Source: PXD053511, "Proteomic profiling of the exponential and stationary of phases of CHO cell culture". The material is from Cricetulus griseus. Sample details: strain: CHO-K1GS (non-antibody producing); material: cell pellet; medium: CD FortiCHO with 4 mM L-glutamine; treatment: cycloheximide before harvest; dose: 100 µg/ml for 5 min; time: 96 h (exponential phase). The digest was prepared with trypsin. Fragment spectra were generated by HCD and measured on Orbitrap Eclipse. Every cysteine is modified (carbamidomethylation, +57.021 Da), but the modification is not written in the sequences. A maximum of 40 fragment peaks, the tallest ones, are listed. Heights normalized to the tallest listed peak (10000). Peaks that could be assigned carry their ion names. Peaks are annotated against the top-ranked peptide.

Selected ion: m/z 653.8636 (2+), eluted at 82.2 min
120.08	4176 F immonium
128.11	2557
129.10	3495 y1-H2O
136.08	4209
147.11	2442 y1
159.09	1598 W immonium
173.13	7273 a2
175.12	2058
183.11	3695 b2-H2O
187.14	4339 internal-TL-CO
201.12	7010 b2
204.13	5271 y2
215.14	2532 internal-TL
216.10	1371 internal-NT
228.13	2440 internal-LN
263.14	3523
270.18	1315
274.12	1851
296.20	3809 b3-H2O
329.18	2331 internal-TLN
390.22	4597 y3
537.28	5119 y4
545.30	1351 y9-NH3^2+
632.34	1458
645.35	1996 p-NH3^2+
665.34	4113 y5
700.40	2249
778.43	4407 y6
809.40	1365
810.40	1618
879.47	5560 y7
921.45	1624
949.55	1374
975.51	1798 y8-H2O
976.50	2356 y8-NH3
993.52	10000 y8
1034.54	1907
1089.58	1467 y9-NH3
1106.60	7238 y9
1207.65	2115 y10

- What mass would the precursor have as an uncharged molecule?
  In daltons, 1305.713, from (m/z − 1.00728) × 2.

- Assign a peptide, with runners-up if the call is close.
  * VTLNTLQFWGK [firm]

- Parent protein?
  Chromatin assembly factor 1 subunit B (Chaf1b, A0A9J7G1Q4), residues 491 to 501 (other genes whose proteins hold it: 1).

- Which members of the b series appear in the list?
  b2.

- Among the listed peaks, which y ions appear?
  y1, y2, y3, y4, y5, y6, y7, y8, y9 and y10.